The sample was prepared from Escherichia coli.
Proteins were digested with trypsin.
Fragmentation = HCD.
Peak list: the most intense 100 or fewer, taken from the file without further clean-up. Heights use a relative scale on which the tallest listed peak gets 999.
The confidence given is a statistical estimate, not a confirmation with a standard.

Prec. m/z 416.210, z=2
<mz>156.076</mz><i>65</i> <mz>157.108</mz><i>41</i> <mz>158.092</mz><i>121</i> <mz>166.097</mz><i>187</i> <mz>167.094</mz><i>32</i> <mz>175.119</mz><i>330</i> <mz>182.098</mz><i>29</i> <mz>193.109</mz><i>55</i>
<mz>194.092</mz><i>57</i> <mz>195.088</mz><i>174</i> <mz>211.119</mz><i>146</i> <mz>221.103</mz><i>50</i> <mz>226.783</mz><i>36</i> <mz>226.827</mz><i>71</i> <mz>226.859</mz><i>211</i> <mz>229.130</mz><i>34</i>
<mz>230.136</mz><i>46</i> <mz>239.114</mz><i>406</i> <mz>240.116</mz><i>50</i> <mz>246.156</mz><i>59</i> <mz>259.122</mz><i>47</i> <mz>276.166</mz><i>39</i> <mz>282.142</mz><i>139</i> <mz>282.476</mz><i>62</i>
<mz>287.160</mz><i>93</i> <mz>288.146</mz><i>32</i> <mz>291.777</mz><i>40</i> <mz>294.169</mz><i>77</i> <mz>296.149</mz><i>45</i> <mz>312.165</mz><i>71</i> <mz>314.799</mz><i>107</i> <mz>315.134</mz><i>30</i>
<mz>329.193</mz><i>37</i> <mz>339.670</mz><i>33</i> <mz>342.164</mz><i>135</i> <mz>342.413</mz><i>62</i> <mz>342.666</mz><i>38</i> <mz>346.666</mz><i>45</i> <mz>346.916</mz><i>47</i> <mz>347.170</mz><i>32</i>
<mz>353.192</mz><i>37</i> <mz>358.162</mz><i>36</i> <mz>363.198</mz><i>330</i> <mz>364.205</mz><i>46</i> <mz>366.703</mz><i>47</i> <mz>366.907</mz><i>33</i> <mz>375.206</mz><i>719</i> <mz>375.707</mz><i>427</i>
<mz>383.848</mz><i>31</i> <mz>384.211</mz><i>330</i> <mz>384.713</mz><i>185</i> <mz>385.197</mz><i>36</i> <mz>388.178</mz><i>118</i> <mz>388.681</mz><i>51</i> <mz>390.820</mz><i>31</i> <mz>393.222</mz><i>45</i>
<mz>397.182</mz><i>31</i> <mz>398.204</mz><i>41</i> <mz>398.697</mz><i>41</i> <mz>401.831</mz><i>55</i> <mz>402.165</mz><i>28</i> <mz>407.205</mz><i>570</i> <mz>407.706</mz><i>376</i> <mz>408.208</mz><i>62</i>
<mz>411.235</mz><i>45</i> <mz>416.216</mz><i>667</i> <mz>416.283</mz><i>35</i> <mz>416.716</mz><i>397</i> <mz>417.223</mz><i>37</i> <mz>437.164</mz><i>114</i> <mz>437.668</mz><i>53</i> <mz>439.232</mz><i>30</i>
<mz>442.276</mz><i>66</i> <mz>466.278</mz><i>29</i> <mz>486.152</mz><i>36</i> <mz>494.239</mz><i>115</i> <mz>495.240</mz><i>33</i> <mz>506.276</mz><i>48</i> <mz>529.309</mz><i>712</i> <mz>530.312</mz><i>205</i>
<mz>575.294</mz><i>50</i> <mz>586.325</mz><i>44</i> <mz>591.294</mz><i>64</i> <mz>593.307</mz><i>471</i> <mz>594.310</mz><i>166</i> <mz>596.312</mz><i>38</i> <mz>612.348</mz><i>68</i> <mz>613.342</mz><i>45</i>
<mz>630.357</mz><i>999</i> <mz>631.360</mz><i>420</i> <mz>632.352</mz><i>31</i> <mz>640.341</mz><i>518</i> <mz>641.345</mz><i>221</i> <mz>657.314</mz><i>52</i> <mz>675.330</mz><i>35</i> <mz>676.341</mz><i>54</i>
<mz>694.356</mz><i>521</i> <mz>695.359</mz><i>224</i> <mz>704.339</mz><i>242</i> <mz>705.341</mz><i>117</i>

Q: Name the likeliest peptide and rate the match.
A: HTSIM(+15.99)AR
Confidence in the match: 99%
Not ruled out: none in contention

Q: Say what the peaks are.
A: [(630.36, "y6-CH4SO"), (529.31, "y5-CH4SO"), (407.21, "p-H2O++"), (694.36, "y6"), (593.31, "y5"), (631.36, "y6-CH4SO M+1"), (239.11, "b2"), (407.71, "p-H2O++ M+1"), (175.12, "y1"), (384.21, "p-CH4SO++"), (695.36, "y6 M+1"), (530.31, "y5-CH4SO M+1"), (384.71, "p-CH4SO++ M+1"), (594.31, "y5 M+1"), (211.12, "a2"), (158.09, "y1-NH3"), (442.28, "y4-CH4SO"), (408.21, "p-H2O++ M+2"), (246.16, "y2"), (676.34, "y6-H2O"), (221.10, "b2-H2O"), (575.29, "y5-H2O"), (240.12, "b2 M+1"), (506.28, "y4"), (411.24, "a4"), (157.11, "y1-H2O"), (329.19, "y3-CH4SO"), (229.13, "y2-NH3"), (439.23, "b4")]

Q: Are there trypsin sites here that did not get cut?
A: Zero missed sites.